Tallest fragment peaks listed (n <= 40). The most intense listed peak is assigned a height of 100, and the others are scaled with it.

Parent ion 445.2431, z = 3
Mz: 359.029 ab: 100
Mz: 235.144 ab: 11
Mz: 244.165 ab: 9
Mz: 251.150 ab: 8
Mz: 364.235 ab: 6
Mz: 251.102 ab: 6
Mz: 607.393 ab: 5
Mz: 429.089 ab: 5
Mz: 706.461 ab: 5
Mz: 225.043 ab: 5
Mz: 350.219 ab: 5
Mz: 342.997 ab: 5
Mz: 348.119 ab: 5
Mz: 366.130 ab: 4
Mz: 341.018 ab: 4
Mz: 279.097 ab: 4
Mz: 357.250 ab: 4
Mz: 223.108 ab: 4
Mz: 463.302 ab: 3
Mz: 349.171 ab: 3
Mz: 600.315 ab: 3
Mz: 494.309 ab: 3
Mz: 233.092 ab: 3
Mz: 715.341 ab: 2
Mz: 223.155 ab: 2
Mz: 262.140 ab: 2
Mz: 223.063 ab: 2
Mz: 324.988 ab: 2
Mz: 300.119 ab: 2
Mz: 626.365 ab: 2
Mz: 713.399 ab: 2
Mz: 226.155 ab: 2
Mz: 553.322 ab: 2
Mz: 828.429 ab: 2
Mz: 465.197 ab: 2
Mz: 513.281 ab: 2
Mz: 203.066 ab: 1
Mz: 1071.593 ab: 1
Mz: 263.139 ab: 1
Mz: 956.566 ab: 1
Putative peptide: VYDSYVLHLPK (firm)
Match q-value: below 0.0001
Precursor neutral mass: 1332.707 Da
What each peak is: {"235.144": "a2", "244.165": "y2", "607.393": "y5", "706.461": "y6", "357.250": "y3", "494.309": "y4", "226.155": "y2-H2O", "465.197": "b4", "1071.593": "y9", "263.139": "b2", "956.566": "y8"}

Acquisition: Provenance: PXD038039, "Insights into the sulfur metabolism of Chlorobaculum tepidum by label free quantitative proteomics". The sample under study is from Chlorobaculum tepidum TLS. Recorded for this sample: material: whole cell lysate; time: 40 hours post incubation. Protease for the digest: trypsin. Ions fragmented via HCD.